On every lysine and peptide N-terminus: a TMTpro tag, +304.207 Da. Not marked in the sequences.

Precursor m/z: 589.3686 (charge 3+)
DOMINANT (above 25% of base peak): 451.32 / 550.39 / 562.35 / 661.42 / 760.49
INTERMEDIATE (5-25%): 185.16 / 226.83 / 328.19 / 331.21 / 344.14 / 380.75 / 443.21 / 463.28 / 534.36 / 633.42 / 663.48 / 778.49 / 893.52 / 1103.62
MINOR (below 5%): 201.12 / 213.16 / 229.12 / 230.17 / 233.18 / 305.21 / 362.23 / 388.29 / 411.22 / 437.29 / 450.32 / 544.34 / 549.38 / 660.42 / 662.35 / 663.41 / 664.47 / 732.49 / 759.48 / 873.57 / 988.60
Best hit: GTVVVIDDLVK
Reliability: 99%
Other candidates: none
Calculated mass: 1765.0846 Da
Matched intensity: 89%
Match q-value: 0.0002
Protein's organism: Bdellovibrio bacteriovorus
Explained peaks: 185.16: internal VI-CO | 201.12: internal TV | 213.16: internal VI | 229.12: internal ID | 305.21: whole tag | 328.19: internal VID | 344.14: internal IDD | 362.23: b1 | 380.75: y4-H2O^2 | 443.21: internal VIDD | 451.32: y1 | 463.28: b2 | 534.36: a3 | 544.34: b3-H2O | 550.39: y2 | 562.35: b3 | 633.42: a4 | 661.42: b4 | 732.49: a5 | 760.49: b5 | 778.49: y4 | 873.57: b6 | 893.52: y5 | 988.60: b7 | 1103.62: b8

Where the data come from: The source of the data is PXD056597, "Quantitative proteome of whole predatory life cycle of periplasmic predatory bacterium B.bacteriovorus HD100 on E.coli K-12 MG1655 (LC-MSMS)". The origin of the sample is Bdellovibrio bacteriovorus HD100. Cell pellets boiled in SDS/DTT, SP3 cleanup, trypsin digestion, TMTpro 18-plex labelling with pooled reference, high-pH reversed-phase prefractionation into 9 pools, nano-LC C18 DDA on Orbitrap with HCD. Conditions of this sample: strain: HD100 and K-12 MG1655; material: cell pellet; genotype: wild type; medium: Ca/HEPES buffer. The proteins had been digested by trypsin. The measurements were made on Orbitrap Fusion Lumos.